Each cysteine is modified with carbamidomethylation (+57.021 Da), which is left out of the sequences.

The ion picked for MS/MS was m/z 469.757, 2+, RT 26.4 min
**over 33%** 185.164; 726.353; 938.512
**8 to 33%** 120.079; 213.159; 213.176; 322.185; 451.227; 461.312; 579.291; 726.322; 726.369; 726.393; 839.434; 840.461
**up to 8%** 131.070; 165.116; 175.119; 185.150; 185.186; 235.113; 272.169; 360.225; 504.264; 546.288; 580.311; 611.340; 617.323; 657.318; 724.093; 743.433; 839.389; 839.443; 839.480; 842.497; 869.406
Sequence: VLFQEFR
P(correct): 0.99
Monoisotopic mass: 937.5022 Da
Explained intensity: 57%
Cleavages seen: 6 of 6
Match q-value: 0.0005
Stretches of unproven order: none
Annotated peaks:
F immonium 120.08
y1 175.12
a2 185.16
b2 213.16
y2 322.19
b3 360.23
y3 451.23
y4 579.29
b5 617.32
y5 726.35
y6 839.44

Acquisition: Species: Opisthorchis viverrini. The study characterises the proteome of the larger extracellular vesicles (microvesicles pelleting at 15,000 g) released by the liver fluke Opisthorchis viverrini. Vesicles were split into surface-exposed peptides, luminal cargo and membrane-associated proteins, and each fraction was analysed by LC-MS/MS. Conditions of this sample: material: extracellular vesicles pelleting at 15,000 g (microvesicles); extract: EV cargo (luminal) proteins. Enzyme used for proteolysis: trypsin. The experiment used TripleTOF 6600 as its mass spectrometer.